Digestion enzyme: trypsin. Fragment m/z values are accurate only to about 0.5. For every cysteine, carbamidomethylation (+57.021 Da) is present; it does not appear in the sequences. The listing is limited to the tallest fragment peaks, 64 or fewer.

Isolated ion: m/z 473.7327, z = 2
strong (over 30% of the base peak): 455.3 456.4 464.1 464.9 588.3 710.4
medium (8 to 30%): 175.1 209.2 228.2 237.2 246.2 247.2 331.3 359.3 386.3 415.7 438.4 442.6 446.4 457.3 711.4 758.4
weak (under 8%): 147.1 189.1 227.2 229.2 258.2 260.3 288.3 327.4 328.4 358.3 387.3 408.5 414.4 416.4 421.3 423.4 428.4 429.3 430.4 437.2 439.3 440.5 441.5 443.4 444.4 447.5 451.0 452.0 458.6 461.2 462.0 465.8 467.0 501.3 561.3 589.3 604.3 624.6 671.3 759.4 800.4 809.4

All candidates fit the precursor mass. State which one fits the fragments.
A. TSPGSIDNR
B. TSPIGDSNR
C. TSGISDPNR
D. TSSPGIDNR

Answer C: TSGISDPNR.

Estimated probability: 0.99
Assigned peaks:
175.1,y1
228.2,b3-H2O
246.2,b3
331.3,a4
359.3,b4
386.3,y3
423.4,y8++
428.4,b5-H2O
446.4,b5
464.9,p-H2O++
501.3,y4
561.3,b6
588.3,y5
589.3,y5 13C
758.4,y7
759.4,y7 13C